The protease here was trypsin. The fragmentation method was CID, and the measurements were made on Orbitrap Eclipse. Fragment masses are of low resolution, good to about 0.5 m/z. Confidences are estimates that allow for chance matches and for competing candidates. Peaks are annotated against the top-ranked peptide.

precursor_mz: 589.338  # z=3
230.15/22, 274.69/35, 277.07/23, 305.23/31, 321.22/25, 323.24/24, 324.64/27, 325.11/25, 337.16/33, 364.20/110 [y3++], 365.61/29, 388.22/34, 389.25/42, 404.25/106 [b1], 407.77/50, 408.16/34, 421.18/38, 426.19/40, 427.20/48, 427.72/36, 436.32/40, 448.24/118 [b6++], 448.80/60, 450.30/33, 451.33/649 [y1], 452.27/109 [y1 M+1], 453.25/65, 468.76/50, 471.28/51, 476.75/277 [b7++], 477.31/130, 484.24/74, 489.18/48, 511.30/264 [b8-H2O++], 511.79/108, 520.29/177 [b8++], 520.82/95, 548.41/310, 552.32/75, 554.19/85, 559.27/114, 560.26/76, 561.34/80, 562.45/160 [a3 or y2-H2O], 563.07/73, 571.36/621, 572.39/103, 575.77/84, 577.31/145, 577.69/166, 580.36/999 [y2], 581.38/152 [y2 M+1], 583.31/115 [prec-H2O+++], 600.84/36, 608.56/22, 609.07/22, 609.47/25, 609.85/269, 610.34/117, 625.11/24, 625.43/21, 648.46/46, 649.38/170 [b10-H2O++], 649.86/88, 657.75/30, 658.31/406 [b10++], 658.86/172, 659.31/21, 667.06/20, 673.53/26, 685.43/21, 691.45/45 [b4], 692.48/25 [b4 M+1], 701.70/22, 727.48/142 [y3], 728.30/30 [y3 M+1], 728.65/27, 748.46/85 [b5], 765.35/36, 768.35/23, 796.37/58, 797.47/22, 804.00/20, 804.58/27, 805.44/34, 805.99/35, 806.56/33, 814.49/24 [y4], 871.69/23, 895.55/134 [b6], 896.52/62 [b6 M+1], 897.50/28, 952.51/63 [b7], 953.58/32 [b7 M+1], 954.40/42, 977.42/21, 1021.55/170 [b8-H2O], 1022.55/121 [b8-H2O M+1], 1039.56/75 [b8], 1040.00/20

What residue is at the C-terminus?
Lysine, K.

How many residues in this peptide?
Residues: 11.

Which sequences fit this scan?
[TMTpro]-VSVTGFGSFEK[TMTpro]
Est. probability: 0.99
Runners-up: none